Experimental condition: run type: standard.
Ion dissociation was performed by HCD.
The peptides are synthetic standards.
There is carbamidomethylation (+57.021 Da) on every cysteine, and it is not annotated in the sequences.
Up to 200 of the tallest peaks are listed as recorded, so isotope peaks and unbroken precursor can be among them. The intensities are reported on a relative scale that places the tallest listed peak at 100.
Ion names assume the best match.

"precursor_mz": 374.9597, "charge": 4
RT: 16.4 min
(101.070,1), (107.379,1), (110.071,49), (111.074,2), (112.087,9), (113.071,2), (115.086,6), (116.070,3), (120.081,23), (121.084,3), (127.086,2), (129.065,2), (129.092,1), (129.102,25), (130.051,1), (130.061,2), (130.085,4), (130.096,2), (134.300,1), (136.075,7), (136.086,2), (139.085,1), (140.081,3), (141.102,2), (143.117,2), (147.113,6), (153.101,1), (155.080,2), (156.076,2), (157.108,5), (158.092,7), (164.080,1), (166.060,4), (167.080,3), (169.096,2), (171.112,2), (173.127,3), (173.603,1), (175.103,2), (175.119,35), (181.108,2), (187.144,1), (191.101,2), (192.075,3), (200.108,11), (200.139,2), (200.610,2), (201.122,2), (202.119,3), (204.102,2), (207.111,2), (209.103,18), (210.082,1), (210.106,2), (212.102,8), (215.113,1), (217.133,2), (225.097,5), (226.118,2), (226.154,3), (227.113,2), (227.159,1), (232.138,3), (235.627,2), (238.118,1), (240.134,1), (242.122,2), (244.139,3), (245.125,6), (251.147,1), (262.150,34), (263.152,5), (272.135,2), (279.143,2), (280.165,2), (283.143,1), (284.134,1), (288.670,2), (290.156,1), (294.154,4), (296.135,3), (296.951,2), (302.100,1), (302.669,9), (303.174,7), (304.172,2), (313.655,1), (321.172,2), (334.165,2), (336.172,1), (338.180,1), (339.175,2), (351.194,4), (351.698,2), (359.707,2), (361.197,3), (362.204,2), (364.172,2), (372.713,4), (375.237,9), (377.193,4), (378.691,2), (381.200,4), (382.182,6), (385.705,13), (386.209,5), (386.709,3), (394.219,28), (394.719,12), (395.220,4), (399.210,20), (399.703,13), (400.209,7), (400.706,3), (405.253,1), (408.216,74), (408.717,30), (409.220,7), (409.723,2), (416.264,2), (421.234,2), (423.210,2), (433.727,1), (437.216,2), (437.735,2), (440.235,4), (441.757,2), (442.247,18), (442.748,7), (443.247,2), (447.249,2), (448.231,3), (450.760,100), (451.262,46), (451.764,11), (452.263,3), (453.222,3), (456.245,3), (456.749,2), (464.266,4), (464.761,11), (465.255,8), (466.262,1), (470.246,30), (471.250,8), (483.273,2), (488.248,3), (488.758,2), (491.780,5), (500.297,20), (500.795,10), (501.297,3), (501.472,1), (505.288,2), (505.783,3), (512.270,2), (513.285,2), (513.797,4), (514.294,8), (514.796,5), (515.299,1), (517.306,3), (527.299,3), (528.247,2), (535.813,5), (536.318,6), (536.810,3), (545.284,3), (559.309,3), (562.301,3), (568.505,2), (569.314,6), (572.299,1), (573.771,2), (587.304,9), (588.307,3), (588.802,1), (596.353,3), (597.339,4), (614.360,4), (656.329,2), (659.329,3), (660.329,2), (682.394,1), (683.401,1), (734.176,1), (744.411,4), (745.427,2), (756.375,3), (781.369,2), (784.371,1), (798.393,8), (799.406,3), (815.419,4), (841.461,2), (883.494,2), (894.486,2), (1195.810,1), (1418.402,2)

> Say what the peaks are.
mz,ion
175.119,y(1)
262.150,y(2)
399.210,y(3)
200.108,y(3)++
470.246,y(4)
235.627,y(4)++
569.314,y(5)
682.394,y(6)
447.249,y(8)++
304.172,b(2)
361.197,b(3)
448.231,b(4)
302.669,b(5)++
351.194,b(6)++
815.419,b(7)
408.216,b(7)++
464.761,b(8)++
514.294,b(9)++
157.108,y(1)-H2O
158.092,y(1)-NH3
244.139,y(2)-H2O
245.125,y(2)-NH3
381.200,y(3)-H2O
382.182,y(3)-NH3
191.101,y(3)-H2O++
453.222,y(4)-NH3
227.113,y(4)-NH3++
587.304,b(5)-NH3
294.154,b(5)-NH3++
798.393,b(7)-NH3
399.703,b(7)-NH3++
456.245,b(8)-NH3++
505.288,b(9)-H2O++
505.783,b(9)-NH3++
143.117,int(VA-CO)
171.112,int(VA)
181.108,int(AH-CO)
209.103,int(AH)
212.102,int(PN)
225.097,int(HS)
296.135,int(AHS)
110.071,Imm-H
112.087,Imm-R-NH3
120.081,Imm-F
111.074,Imm-H 13C
121.084,Imm-F 13C
200.610,y(3)++ 13C
210.106,int(AH) 13C
263.152,y(2) 13C
351.698,b(6)++ 13C
408.717,b(7)++ 13C
409.220,b(7)++ 13C2
409.723,b(7)++ 13C3
456.749,b(8)-NH3++ 13C
471.250,y(4) 13C
514.796,b(9)++ 13C
515.299,b(9)++ 13C2
588.307,b(5)-NH3 13C

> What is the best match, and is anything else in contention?
RFGSRPNLVAHSR
ID confidence: confident, 99%

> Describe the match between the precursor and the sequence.
The expected m/z is 374.9603, making the error -1.6 ppm.

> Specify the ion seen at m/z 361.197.
The signal at m/z 361.197 corresponds to b(3), namely the first 3 residues (RFG), charge 1+.